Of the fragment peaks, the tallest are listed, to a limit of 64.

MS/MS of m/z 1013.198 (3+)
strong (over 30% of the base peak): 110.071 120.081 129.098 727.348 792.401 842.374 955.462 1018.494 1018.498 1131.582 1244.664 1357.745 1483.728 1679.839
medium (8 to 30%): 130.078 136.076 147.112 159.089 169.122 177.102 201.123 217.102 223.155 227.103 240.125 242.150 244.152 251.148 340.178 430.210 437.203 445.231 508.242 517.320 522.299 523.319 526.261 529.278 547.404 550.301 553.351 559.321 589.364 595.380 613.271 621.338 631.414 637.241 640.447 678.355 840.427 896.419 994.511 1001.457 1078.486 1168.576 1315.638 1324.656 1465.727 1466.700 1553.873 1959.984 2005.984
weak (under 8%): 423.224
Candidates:
1) HIADLAGNPELILPVPAFNVIN[Deamidated]GGSHAGNK as its M+1 isotope | high
Modifications: deamidation on N22
Molecular formula: C136H214N38O41
Stretches of unproven order: H1-I2, A3-L5, P14-V15, P16-A17, N19-V20, G23-N29
Matched peaks:
  1483.73 y15
  1131.58 b11
  792.40 b8
  1244.66 b12
  1679.84 y17
  120.08 immonium F
  1357.75 b13
  842.37 y9
  727.35 y8
  955.46 y10
  1018.49 b10
  110.07 immonium H
  227.10 internal-PE
  1001.46 b10-NH3
  147.11 y1
  1168.58 y12
  678.36 b7
  1553.87 b15
  529.28 internal-PAFNV
  621.34 b6
  1466.70 y15-NH3
  251.15 b2
  1315.64 y13
  430.21 internal-PAFN
  1465.73 y15-H2O
  223.16 a2
  550.30 b5
  445.23 b9²⁺
  840.43 y17²⁺
  242.15 internal-LAG

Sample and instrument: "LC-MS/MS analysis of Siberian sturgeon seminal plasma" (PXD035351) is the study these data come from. The analysed material came from Acipenser baerii. Conditions of this sample: material: seminal plasma; treatment: LH-RH injection. Protein cleavage by trypsin. Data acquired on Orbitrap Exploris 480.